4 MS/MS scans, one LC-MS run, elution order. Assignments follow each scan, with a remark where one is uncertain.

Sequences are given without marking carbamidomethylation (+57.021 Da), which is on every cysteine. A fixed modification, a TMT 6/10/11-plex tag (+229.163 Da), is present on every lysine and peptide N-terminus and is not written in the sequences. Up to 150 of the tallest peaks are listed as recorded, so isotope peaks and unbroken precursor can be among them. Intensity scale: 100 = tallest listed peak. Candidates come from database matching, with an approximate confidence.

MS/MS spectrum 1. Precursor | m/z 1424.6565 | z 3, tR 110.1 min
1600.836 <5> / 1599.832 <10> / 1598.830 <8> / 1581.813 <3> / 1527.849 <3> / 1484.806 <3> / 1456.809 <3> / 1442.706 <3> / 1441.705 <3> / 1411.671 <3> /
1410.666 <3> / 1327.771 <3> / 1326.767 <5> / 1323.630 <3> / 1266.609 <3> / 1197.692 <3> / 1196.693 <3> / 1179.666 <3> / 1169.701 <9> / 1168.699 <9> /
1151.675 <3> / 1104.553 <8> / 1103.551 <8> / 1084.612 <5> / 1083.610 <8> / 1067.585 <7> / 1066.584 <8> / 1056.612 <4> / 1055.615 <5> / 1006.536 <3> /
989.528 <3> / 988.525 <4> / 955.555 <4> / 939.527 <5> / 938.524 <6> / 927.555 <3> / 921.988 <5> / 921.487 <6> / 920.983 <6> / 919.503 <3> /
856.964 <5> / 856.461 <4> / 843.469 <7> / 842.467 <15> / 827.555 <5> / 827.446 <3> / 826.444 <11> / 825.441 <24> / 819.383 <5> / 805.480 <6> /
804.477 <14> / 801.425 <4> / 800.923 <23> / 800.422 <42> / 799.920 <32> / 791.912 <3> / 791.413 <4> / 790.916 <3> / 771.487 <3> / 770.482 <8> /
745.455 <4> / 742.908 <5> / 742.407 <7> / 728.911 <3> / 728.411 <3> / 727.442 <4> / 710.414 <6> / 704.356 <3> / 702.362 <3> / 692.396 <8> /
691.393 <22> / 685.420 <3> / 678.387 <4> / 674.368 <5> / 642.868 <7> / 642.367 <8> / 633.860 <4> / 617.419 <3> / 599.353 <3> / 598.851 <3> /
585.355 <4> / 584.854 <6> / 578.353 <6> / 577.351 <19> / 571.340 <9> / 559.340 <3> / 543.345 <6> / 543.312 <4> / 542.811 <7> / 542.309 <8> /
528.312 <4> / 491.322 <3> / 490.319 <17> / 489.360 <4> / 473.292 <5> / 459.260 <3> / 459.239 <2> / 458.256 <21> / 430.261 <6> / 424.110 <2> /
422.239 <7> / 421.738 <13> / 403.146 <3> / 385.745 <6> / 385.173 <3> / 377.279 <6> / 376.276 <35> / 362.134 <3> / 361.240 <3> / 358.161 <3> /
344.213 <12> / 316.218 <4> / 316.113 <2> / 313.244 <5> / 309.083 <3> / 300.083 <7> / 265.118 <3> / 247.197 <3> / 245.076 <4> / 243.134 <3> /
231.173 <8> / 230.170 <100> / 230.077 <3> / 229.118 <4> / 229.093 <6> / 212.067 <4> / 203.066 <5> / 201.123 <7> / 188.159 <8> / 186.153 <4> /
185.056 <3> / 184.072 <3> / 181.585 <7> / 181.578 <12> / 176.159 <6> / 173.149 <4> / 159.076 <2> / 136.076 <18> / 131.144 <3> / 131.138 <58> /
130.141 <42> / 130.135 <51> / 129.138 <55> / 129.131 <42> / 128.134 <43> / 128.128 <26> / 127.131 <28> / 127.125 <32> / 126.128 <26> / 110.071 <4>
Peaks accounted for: 376.28 y1, 490.32 y2, 577.35 y3, 691.39 y4, 804.48 y5, 919.50 y6, 344.21 b1, 458.26 b2, 571.34 b3, 727.44 b4, 842.47 b5, 421.74 b5++, 955.56 b6, 1083.61 b7, 542.31 b7++, 1196.69 b8, 598.85 b8++, 642.37 b9++, 742.41 b11++, 1598.83 b12, 799.92 b12++, 856.46 b13++, 920.98 b14++, 1103.55 b17++, 473.29 y2-NH3, 559.34 y3-H2O, 674.37 y4-NH3, 988.53 y7-H3PO4, 1266.61 y9-H3PO4, 1323.63 y10-H3PO4, 1410.67 y11-H3PO4, 710.41 b4-NH3, 825.44 b5-NH3, 938.52 b6-NH3, 1066.58 b7-NH3, 1179.67 b8-NH3, 1581.81 b12-NH3, 790.92 b12-H2O++, 791.41 b12-NH3++, 316.22 a1, 430.26 a2, 543.35 a3, 927.56 a6, 1055.62 a7, 1168.70 a8, 159.08 int SA, 185.06 int SD-H2O, 201.12 int IS, 203.07 int SD, 229.09 int NN, 229.12 int DI, 230.08 int DN, 243.13 int LE, 245.08 int ED, 316.11 int AED, 358.16 int EDL, 403.15 int SAED, 136.08 imm. Y, 230.17 intact tag, 126.13 reporter, 127.13 reporter, 127.13 reporter, 128.13 reporter, 128.13 reporter, 129.13 reporter, 129.14 reporter, 130.14 reporter, 130.14 reporter, 131.14 reporter, 131.14 reporter, 231.17 intact tag isotope, 377.28 y1 isotope, 422.24 b5++ isotope, 459.26 b2 isotope, 491.32 y2 isotope, 542.81 b7++ isotope, 543.31 b7++ 2nd isotope, 578.35 y3 isotope, 599.35 b8++ isotope, 642.87 b9++ isotope, 692.40 y4 isotope, 742.91 b11++ isotope, 791.91 b12-NH3++ isotope, 800.42 b12++ isotope, 800.92 b12++ 2nd isotope, 801.43 b12++ 3rd isotope, 805.48 y5 isotope, 826.44 b5-NH3 isotope, 827.45 b5-NH3 2nd isotope, 843.47 b5 isotope, 856.96 b13++ isotope, 921.49 b14++ isotope, 921.99 b14++ 2nd isotope, 939.53 b6-NH3 isotope, 989.53 y7-H3PO4 isotope, 1056.61 a7 isotope, 1067.59 b7-NH3 isotope, 1084.61 b7 isotope, 1169.70 a8 isotope, 1197.69 b8 isotope, 1411.67 y11-H3PO4 isotope, 1599.83 b12 isotope, 1600.84 b12 2nd isotope
ID: NNIRDIQISAEDLEYSDNNNVDSGYDS(ph)DINSNK with an M+2 precursor
Assignment confidence: weak
Other contenders: NNIRDIQISAEDLEYSDNNNVDS(ph)GYDSDINSNK with an M+2 precursor - very weak
Protein match: Uncharacterized protein (PF3D7_1450500, Q8IKX1)

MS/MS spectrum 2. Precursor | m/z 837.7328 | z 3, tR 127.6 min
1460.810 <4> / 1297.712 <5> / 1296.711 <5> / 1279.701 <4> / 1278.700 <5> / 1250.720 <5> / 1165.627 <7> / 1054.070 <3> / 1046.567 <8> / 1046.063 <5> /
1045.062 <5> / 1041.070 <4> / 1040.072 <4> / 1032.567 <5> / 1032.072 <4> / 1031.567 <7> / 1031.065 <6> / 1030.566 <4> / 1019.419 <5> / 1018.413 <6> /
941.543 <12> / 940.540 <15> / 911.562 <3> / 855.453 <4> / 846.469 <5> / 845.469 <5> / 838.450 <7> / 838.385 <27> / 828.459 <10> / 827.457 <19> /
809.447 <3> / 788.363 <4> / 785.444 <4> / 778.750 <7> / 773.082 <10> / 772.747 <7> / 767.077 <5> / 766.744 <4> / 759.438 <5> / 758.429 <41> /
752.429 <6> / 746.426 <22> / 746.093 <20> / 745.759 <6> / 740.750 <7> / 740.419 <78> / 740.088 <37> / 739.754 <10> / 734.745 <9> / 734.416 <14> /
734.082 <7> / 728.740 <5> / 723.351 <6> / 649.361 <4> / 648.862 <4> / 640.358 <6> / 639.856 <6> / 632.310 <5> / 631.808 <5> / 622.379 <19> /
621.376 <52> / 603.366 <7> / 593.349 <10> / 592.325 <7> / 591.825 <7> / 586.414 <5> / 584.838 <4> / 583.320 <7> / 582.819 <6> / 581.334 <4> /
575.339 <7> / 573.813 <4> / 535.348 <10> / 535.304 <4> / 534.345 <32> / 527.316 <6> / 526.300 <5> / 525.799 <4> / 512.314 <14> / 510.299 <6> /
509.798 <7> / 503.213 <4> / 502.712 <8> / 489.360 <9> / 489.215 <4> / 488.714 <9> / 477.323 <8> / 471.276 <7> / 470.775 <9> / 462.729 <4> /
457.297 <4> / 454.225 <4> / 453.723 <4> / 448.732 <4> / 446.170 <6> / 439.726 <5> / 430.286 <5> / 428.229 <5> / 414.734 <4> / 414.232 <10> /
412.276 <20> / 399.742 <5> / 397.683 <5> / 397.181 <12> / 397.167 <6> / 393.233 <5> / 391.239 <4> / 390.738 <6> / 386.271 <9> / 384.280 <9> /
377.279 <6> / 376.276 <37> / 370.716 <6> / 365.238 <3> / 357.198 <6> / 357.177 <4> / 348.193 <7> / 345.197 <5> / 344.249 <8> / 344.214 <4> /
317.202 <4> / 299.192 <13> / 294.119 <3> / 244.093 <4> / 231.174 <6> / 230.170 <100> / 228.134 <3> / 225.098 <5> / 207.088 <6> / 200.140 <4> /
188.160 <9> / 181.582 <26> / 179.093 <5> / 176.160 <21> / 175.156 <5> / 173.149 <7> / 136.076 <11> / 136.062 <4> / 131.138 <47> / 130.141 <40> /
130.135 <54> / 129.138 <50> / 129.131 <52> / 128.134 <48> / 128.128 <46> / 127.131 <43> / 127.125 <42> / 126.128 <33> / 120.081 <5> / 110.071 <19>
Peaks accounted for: nothing assigned
ID: unassigned

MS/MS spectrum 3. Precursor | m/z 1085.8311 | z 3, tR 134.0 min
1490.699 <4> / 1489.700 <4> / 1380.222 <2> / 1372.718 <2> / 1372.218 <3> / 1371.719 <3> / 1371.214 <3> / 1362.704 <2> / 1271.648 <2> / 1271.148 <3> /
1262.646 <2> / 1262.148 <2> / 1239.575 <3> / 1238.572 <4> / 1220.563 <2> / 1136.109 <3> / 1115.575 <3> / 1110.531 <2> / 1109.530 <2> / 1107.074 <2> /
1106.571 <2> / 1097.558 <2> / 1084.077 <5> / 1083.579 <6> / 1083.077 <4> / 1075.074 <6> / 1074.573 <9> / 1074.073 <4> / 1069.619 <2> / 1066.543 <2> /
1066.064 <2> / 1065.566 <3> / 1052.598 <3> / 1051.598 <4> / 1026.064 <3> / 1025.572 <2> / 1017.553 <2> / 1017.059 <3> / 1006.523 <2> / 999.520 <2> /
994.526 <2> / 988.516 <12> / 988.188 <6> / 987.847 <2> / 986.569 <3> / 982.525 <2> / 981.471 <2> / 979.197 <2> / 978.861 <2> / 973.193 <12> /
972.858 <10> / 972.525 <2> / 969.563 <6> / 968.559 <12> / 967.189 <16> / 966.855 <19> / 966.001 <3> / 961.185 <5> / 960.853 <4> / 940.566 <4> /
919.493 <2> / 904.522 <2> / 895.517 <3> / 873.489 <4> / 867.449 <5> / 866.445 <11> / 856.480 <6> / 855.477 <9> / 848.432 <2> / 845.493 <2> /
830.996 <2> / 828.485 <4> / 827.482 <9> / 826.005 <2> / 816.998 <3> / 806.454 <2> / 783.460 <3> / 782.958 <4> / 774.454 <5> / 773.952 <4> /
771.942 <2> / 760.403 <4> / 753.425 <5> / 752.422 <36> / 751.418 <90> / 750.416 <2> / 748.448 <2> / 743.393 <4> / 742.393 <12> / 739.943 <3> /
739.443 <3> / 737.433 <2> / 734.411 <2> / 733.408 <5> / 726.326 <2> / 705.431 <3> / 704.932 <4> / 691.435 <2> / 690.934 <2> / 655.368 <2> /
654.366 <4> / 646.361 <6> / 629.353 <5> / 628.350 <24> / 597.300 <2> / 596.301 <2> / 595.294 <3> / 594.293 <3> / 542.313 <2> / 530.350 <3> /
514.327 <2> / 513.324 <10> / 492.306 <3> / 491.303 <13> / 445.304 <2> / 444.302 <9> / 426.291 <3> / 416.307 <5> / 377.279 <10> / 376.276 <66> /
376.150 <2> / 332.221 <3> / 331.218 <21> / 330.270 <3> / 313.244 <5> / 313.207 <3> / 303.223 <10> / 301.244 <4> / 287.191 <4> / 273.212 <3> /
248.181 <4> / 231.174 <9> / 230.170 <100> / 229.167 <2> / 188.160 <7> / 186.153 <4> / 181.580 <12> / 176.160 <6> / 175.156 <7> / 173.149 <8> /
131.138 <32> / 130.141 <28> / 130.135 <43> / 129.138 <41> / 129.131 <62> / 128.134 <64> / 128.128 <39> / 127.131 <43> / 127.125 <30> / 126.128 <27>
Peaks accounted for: 376.28 y1, 491.30 y2, 654.37 y3, 751.42 y4, 866.45 y5, 981.47 y6, 1109.53 y7, 1238.57 y8, 331.22 b1, 444.30 b2, 726.33 b4, 1066.54 b7, 733.41 y4-H2O, 848.43 y5-H2O, 1220.56 y8-H2O, 426.29 b2-H2O, 513.32 b3-H3PO4, 628.35 b4-H3PO4, 742.39 b5-H3PO4, 855.48 b6-H3PO4, 968.56 b7-H3PO4, 303.22 a1, 416.31 a2, 376.15 int DPY, 230.17 intact tag, 126.13 reporter, 127.13 reporter, 127.13 reporter, 128.13 reporter, 128.13 reporter, 129.13 reporter, 129.14 reporter, 130.14 reporter, 130.14 reporter, 131.14 reporter, 231.17 intact tag isotope, 332.22 b1 isotope, 377.28 y1 isotope, 445.30 b2 isotope, 492.31 y2 isotope, 514.33 b3-H3PO4 isotope, 629.35 b4-H3PO4 isotope, 655.37 y3 isotope, 734.41 y4-H2O isotope, 743.39 b5-H3PO4 isotope, 752.42 y4 isotope, 753.43 y4 2nd isotope, 856.48 b6-H3PO4 isotope, 867.45 y5 isotope, 969.56 b7-H3PO4 isotope, 1110.53 y7 isotope, 1239.58 y8 isotope
ID: TLS(ph)DNLLM(ox)KS(ph)S(ph)IEQDDPYDK
Assignment confidence: strong
PTMs: phosphorylation on S3, oxidation on M8, phosphorylation on S10 and phosphorylation on S11
Calculated monoisotopic mass: 3254.4717 Da
Protein match: Sodium/hydrogen exchanger (PF3D7_1303500, Q8IET0)

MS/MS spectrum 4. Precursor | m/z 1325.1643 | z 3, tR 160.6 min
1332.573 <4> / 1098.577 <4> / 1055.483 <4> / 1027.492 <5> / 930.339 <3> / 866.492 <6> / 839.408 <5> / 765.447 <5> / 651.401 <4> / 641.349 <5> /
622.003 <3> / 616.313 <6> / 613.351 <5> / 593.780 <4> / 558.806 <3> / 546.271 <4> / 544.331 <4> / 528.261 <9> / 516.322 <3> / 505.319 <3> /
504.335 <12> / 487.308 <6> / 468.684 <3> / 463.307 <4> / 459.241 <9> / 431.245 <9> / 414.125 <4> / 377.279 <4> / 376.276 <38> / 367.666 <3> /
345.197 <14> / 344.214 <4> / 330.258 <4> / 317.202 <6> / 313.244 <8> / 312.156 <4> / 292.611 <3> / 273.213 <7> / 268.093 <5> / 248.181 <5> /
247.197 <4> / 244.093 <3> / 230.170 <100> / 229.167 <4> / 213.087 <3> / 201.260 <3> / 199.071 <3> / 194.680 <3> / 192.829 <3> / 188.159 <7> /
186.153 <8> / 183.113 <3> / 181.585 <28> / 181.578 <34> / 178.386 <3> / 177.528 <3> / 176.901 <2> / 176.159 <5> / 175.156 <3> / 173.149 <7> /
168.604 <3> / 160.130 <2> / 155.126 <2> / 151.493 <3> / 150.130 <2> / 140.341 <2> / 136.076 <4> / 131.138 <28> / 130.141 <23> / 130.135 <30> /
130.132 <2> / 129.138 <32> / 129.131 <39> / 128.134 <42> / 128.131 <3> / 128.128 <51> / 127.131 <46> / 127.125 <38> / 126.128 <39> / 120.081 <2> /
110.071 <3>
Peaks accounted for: 376.28 y1, 504.34 y2, 651.40 y3, 765.45 y4, 866.49 y5, 345.20 b1, 459.24 b2, 546.27 b3, 487.31 y2-NH3, 1098.58 y7-H3PO4, 528.26 b3-H2O, 641.35 b4-H2O, 317.20 a1, 431.25 a2, 120.08 imm. F, 136.08 imm. Y, 230.17 intact tag, 126.13 reporter, 127.13 reporter, 127.13 reporter, 128.13 reporter, 128.13 reporter, 128.13 reporter, 129.13 reporter, 129.14 reporter, 130.13 reporter, 130.14 reporter, 130.14 reporter, 131.14 reporter, 377.28 y1 isotope
ID: DNSLS(ph)ES(ph)EINENSDDNIDDS(ph)DYS(ph)TNFQK
Assignment confidence: very weak
Other contenders: DNS(ph)LS(ph)ES(ph)EINENSDDNIDDSDYS(ph)TNFQK - very weak; DNS(ph)LS(ph)ESEINENSDDNIDDS(ph)DYS(ph)TNFQK - very weak; DNSLS(ph)ES(ph)EINENS(ph)DDNIDDSDYS(ph)TNFQK - very weak

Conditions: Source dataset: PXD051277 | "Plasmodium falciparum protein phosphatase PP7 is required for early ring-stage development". The sample under study is from Plasmodium falciparum 3D7. The study examines the role of the calcium-dependent phosphatase PP7 in asexual blood-stage Plasmodium falciparum using a rapamycin-inducible DiCre gene disruption line. Schizonts from vehicle (DMSO) and rapamycin-treated PP7-HA:loxP parasites (five replicates each) were pooled into one TMT10plex set for phosphoproteomics, so each run mixes both conditions. The sample: strain: 3D7 DiCre PP7-HA:loxP; material: schizonts (saponin-lysed parasite pellet); medium: RPMI 1640 with Albumax II in human erythrocytes; extract: SMOAC phosphopeptide enrichment, basic reversed-phase fractionation; tmt channels: vehicle (DMSO) vs rapamycin-induced PP7 disruption, 5 each; fraction: fraction 4. The proteins had been digested by trypsin. Instrument: Orbitrap Eclipse; fragmentation: HCD.